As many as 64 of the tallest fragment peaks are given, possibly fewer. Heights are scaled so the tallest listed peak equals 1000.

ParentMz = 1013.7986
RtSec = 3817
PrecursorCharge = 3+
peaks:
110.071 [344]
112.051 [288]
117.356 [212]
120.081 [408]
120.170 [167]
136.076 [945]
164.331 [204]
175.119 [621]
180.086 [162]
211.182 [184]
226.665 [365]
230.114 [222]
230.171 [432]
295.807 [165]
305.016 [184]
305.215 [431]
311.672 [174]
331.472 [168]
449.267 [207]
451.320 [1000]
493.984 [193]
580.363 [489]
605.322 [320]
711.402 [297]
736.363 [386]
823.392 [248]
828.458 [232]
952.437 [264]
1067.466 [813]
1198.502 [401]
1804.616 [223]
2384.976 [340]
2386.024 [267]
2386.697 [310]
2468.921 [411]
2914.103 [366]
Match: [TMTpro]-NADMSEDMQQDAVDCATQAMEK[TMTpro]
Estimated confidence: fairly high, 90%
Lower-ranked matches: -
Mods: a TMTpro tag on the N-terminus and a TMTpro tag on K22
Formula: C109[13C]14H201N29[15N]4O47S4
Error: +5.0 ppm
Intensity explained: 37%
Cleavages seen: 9 of 21
Protein: Dynein light chain 2, cytoplasmic (DYNLL2, Q96FJ2)
Organism: Homo sapiens
Neutral mass: 3038.374 Da
Residues whose order the peaks leave open: N1-D3, Q9-A19
Ion assignments:
305.215,tag ion
451.320,y1
580.363,y2
605.322,b3
711.402,y3
736.363,b4
823.392,b5
952.437,b6
1067.466,b7
1198.502,b8

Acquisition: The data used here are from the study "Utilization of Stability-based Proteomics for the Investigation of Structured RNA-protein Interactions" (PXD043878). Species: Homo sapiens. Digestion enzyme: trypsin. The instrument was Orbitrap Exploris 480, and the fragmentation method was HCD.